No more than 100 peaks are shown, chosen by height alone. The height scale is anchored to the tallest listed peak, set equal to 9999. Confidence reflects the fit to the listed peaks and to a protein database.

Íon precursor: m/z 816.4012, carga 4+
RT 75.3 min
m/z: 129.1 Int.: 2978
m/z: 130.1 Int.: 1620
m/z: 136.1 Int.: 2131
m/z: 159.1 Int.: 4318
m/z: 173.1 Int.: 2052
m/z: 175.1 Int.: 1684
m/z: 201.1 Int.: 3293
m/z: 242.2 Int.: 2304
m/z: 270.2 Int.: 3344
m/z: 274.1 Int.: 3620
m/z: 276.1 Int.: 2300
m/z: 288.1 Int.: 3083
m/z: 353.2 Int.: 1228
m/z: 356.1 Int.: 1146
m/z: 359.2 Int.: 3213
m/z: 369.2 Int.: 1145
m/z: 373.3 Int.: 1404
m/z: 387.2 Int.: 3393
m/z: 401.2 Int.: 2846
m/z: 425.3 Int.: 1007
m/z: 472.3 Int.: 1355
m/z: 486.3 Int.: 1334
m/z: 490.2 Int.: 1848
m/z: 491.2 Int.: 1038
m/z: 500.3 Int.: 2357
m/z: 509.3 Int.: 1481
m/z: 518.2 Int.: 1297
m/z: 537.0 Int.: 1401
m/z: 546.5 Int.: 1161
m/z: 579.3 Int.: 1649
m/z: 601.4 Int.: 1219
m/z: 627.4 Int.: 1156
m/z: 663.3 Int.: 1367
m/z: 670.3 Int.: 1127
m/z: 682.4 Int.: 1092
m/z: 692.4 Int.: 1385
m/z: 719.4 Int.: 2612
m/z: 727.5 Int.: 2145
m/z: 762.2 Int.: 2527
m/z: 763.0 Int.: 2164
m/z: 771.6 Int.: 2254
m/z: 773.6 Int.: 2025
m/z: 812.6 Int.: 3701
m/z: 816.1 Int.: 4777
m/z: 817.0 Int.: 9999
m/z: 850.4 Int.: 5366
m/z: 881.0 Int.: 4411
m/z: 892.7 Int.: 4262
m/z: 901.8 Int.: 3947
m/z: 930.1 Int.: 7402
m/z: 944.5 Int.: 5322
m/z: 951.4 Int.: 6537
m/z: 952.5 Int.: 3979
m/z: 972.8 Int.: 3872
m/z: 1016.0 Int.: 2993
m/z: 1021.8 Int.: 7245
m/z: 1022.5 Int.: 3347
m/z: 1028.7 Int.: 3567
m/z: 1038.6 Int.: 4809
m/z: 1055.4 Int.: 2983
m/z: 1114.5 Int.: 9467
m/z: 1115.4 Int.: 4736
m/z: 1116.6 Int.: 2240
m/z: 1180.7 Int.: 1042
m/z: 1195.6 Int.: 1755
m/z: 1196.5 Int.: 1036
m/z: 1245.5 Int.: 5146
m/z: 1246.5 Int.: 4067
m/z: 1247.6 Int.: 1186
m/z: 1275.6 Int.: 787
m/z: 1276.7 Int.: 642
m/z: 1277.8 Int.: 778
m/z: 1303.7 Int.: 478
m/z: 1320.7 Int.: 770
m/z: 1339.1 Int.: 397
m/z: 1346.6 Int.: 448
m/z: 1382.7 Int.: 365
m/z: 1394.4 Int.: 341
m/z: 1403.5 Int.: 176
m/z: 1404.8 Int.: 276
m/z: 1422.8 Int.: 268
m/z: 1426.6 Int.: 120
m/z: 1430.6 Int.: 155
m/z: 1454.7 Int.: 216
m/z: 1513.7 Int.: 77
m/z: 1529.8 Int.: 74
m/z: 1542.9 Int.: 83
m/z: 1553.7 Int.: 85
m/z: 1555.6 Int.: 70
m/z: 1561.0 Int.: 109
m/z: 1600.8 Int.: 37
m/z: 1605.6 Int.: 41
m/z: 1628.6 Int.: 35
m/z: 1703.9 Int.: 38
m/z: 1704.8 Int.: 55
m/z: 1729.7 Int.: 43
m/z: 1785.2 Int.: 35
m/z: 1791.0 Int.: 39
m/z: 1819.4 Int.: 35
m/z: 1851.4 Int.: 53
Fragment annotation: 175.1 = y1 +R | 719.4 = y6 | 944.5 = y8 +PQ | 537.0 = y9^2+ +K | 727.5 = y12^2+ +SFF | 812.6 = y14^2+ +GL | 1195.6 = y21^2+ | 1320.7 = y23^2+ +SY | 881.0 = y23^3+ | 1394.4 = y24^2+ +F | 930.1 = y24^3+ | 972.8 = y25^3+ +Q | 1021.8 = y26^3+ +F | 1055.4 = y27^3+ +T | 201.1 = b2 +VT | 1022.5 = b18^2+ | 692.4 = b6-H2O | 173.1 = a2 | 682.4 = a6 | 136.1 = immonium Y
Top hit: VTFQFSYGTKETSYGLSFFKPQPGNFER
Match confidence: near certain
Chemical formula: C153H216N36O44; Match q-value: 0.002; Protein match: Sorting and assembly machinery component 50 homolog (Samm50, Q8BGH2); Order not fixed by the main ion series: S6-Y7, G8-Y14, G15-L16, S17-F18, P21-Q22, P23-E27

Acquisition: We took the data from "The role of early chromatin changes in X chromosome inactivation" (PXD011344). The sample was prepared from Mus musculus. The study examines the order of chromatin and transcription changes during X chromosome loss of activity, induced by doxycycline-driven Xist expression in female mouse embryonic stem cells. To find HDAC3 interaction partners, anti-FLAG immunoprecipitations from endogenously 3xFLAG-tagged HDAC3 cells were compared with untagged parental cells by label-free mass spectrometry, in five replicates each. Digestion enzyme: trypsin. Acquisition details: instrument Orbitrap Fusion, fragmentation HCD. Fragment m/z values are accurate only to about 0.5.